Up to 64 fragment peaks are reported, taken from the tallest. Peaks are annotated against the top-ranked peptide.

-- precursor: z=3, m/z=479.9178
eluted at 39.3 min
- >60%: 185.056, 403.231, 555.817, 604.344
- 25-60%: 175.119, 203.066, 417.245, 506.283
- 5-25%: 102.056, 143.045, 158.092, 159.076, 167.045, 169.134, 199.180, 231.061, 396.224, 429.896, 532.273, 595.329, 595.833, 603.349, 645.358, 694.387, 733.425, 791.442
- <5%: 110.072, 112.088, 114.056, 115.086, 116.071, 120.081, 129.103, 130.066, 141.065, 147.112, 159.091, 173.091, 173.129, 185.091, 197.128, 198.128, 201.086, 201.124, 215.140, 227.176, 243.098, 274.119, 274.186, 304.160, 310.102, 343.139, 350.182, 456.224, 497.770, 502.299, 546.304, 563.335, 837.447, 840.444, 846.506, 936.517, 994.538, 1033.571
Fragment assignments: y(1) +R = 175.119 | y(2) +E = 304.160 | y(3) +I = 417.245 | y(4) +D = 532.273 | y(5) +L = 645.358 | y(8)++ +D(-18.01)LR = 506.283 | y(9)++ +V = 555.817 | y(10)++ +P = 604.344 | y(10)+++ = 403.231 | b(2) +DD = 231.061 | y(1)-NH3 = 158.092 | y(8)-NH3 = 994.538 | y(8)-NH3++ = 497.770 | y(10)-NH3++ = 595.833 | b(3)-H2O = 310.102 | a(2) = 203.066 | int. PV-CO = 169.134 | int. PV = 197.128 | int. PVD(-18.01)LR = 563.335 | imm E = 102.056 | imm R-NH3 = 112.088
Rank 1: DDPVD(-18.01)LRLDIER
Assignment confidence: strong, 85%
Could also be: anything else (very weak, 15%)
PTMs: dehydration on D5 | Mass error: +3.9 ppm | Explained intensity: 67% | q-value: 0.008 | Protein: Thyroid hormone receptor-associated protein 3 (THRAP3, Q9Y2W1) | Stretches of unproven order: D5-R7

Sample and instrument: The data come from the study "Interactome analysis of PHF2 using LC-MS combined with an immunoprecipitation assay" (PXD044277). Sample: Homo sapiens. The digestion used trypsin. The mass spectrometer used was Q Exactive, with HCD as the fragmentation method.